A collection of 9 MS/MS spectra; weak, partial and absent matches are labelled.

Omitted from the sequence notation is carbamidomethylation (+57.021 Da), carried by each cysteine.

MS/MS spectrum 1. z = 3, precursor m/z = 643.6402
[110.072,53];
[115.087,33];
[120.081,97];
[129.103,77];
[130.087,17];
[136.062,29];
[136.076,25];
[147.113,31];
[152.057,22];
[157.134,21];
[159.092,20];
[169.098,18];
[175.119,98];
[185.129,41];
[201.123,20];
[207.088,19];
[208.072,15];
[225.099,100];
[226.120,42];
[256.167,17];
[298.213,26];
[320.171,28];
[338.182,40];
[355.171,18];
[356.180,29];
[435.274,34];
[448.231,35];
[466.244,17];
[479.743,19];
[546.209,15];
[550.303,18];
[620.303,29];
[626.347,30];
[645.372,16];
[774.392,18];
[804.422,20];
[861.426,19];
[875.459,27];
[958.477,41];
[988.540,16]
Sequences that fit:
1) SHLQPQLS(ph)PSSHDFLR (confidence 99%)
Calculated mass: 1927.8942 Da
Share of listed intensity explained: 53%
Observed mass: 1927.899 Da
Labelled peaks:
175.119  y1
435.274  y3
550.303  y4
774.392  y6
861.426  y7
958.477  y8
479.743  y8++
225.099  b2
338.182  b3
466.244  b4
207.088  b2-H2O
320.171  b3-H2O
448.231  b4-H2O
226.120  int. QP
110.072  immonium H
120.081  immonium F

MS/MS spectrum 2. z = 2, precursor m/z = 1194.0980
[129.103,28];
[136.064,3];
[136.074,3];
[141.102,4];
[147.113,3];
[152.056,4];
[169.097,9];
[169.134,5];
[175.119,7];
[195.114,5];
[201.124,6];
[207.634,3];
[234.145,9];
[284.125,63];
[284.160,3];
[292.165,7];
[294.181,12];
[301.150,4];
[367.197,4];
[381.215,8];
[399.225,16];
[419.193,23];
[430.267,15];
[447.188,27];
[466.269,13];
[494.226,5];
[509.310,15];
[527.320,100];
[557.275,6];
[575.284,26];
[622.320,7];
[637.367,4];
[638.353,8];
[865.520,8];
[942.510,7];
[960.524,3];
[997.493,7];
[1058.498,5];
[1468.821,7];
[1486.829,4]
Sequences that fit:
1) EVPADYKPPTAVSS(ph)PIQPPVSK (confidence 50%)
2) EVPADYKPPTAVS(ph)SPIQPPVSK (confidence 30%)
3) EVPADYKPPT(ph)AVSSPIQPPVSK (confidence 10%)
The site of the modification is ambiguous.
Observed mass: 2386.181 Da
Labelled peaks for the first candidate:
147.113  y1
234.145  y2
430.267  y4
527.320  y5
865.520  y8
997.493  b9
129.103  y1-H2O
509.310  y5-H2O
637.367  y6-H2O
638.353  y6-NH3
1486.829  y15-H3PO4
494.226  b5-H2O
201.124  a2
284.125  int. PAD
284.160  int. PVS
294.181  int. PPV
367.197  int. PPTA
381.215  int. PPVS
447.188  int. PADY
466.269  int. PPTAV
575.284  int. PADYK
136.074  immonium Y

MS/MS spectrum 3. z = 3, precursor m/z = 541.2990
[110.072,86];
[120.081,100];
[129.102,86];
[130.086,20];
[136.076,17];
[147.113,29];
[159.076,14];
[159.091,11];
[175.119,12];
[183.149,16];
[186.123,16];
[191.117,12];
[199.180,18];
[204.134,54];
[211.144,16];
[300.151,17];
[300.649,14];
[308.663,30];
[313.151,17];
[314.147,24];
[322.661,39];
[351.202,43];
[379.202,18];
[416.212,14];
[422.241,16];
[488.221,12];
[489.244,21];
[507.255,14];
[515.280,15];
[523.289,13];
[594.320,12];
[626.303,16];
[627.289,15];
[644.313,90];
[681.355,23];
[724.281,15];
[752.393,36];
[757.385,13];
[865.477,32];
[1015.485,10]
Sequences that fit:
1) KGGYTHILASATAFGK (confidence 90%)
Calculated mass: 1620.8624 Da
Share of listed intensity explained: 78%
Observed mass: 1620.875 Da
Labelled peaks:
147.113  y1
204.134  y2
351.202  y3
422.241  y4
523.289  y5
594.320  y6
681.355  y7
752.393  y8
865.477  y9
186.123  b2
507.255  b5
644.313  b6
322.661  b6++
379.202  b7++
129.102  y1-H2O
130.086  y1-NH3
489.244  b5-H2O
626.303  b6-H2O
627.289  b6-NH3
314.147  b6-NH3++
159.076  int. AS
110.072  immonium H
120.081  immonium F
136.076  immonium Y

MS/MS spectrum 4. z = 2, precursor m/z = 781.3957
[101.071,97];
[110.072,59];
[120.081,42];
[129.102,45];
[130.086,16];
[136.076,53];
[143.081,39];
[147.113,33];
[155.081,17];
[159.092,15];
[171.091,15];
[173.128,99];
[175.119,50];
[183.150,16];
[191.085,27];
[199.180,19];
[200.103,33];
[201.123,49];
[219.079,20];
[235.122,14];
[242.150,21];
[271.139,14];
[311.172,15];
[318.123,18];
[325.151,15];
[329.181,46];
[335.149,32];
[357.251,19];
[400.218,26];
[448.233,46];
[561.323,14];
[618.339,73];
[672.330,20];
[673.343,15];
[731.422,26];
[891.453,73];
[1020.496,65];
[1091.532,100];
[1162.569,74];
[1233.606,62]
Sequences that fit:
1) SLQAAAECLGIICR (confidence 99%)
Calculated mass: 1560.7752 Da
Share of listed intensity explained: 70%
Observed mass: 1560.777 Da
Labelled peaks:
175.119  y1
335.149  y2
448.233  y3
618.339  y5
731.422  y6
891.453  y7
1020.496  y8
1091.532  y9
1162.569  y10
1233.606  y11
201.123  b2
329.181  b3
400.218  b4
318.123  y2-NH3
672.330  y12-H2O++
311.172  b3-H2O
173.128  a2
143.081  int. AA
200.103  int. QA
242.150  int. LQ
271.139  int. QAA
101.071  immonium Q

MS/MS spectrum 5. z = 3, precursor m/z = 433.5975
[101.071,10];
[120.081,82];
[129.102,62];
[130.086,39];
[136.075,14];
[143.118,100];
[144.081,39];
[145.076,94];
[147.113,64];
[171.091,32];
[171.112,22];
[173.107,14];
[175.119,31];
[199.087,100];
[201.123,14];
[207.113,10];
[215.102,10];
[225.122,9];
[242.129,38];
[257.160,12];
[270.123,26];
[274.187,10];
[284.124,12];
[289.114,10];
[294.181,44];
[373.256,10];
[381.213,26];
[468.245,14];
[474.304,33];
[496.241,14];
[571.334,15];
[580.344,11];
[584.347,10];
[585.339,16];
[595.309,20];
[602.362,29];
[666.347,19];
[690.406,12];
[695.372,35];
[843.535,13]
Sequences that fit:
1) QKLDIVQTVVR (confidence 99%)
Calculated mass: 1297.7718 Da
Share of listed intensity explained: 23%
Observed mass: 1297.771 Da
Labelled peaks:
175.119  y1
274.187  y2
373.256  y3
474.304  y4
602.362  y5
257.160  b2
584.347  y5-H2O
585.339  y5-NH3
120.081  b2-H2O++
468.245  b4-NH3
580.344  b5-H2O
101.071  a1

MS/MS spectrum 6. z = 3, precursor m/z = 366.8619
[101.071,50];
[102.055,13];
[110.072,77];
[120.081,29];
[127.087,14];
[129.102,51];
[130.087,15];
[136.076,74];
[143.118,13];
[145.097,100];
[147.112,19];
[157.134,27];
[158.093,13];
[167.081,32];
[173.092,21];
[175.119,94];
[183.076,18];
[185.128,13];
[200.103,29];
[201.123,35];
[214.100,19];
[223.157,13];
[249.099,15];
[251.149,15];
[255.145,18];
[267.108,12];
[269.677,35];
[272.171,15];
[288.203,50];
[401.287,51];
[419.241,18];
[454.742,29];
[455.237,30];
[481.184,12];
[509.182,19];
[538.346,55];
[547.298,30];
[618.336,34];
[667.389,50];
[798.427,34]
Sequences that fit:
1) TAQMEHILR (confidence 99%)
Calculated mass: 1097.5652 Da
Share of listed intensity explained: 61%
Observed mass: 1097.564 Da
Labelled peaks:
175.119  y1
288.203  y2
401.287  y3
538.346  y4
269.677  y4++
667.389  y5
798.427  y6
173.092  b2
158.093  y1-NH3
454.742  y7-H2O++
455.237  y7-NH3++
145.097  a2
200.103  int. AQ
223.157  int. HI-CO
249.099  int. EH-H2O
251.149  int. HI
267.108  int. EH
101.071  immonium Q
102.055  immonium E
110.072  immonium H

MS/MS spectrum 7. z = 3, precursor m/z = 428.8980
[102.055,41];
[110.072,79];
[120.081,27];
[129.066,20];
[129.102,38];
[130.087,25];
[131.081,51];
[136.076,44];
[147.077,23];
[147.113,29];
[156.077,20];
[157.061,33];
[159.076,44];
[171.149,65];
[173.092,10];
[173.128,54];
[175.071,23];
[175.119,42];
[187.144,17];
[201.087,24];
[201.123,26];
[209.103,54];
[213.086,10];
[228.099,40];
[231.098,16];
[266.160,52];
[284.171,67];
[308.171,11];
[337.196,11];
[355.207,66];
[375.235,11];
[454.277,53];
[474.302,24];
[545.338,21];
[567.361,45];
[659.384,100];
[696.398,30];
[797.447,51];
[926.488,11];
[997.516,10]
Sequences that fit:
1) LSSAETELVAHK (confidence 99%)
Calculated mass: 1283.6721 Da
Share of listed intensity explained: 49%
Observed mass: 1283.672 Da
Labelled peaks:
147.113  y1
284.171  y2
355.207  y3
454.277  y4
567.361  y5
696.398  y6
797.447  y7
926.488  y8
997.516  y9
201.123  b2
129.102  y1-H2O
130.087  y1-NH3
266.160  y2-H2O
337.196  y3-H2O
173.128  a2
308.171  int. VAH
102.055  immonium E
110.072  immonium H

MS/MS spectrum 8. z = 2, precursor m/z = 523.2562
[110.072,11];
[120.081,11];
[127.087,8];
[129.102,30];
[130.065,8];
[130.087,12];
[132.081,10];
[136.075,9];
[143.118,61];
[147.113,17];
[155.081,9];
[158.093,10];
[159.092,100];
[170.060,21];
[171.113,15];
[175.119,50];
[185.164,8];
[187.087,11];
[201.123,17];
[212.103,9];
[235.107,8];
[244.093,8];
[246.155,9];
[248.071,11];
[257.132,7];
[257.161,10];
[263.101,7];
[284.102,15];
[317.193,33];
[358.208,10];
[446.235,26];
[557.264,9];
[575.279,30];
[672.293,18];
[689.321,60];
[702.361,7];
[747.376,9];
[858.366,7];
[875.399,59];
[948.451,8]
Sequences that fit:
1) AVWNEEAAR (confidence 99%)
Calculated mass: 1044.4989 Da
Share of listed intensity explained: 64%
Observed mass: 1044.498 Da
Labelled peaks:
175.119  y1
246.155  y2
317.193  y3
446.235  y4
575.279  y5
689.321  y6
875.399  y7
171.113  b2
158.093  y1-NH3
557.264  y5-H2O
672.293  y6-NH3
858.366  y7-NH3
143.118  a2
244.093  int. NE
159.092  immonium W

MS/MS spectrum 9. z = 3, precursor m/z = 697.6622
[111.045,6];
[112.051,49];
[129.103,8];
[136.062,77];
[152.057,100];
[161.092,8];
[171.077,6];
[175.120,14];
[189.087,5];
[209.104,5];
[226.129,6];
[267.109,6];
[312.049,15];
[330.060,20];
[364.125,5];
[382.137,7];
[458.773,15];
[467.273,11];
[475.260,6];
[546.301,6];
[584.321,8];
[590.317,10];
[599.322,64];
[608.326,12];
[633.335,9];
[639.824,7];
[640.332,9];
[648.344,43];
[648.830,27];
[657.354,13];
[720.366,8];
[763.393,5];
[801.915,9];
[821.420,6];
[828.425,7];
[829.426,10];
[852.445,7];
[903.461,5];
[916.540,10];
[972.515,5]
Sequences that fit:
1) TSTTGVSRT(ph)PTTTSSAASAAR (confidence 45%)
2) TSTTGVS(ph)RTPTTTSSAASAAR (confidence 15%)
3) TSTTGVSRTPT(ph)TTSSAASAAR (confidence 10%)
4) TSTTGVSRTPTT(ph)TSSAASAAR (confidence 10%)
5) another sequence or form (confidence 20%)
The site of the modification is ambiguous.
Observed mass: 2089.965 Da
Labelled peaks for the first candidate:
175.120  y1
475.260  y5
546.301  y6
633.335  y7
720.366  y8
821.420  y9
189.087  b2
801.915  y17-H3PO4++
852.445  y18-H3PO4++
171.077  b2-H2O
161.092  a2

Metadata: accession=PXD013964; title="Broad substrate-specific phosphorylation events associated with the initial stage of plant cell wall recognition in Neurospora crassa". Derived from Neurospora crassa. The proteins underwent trypsin digestion. The instrument was Q Exactive.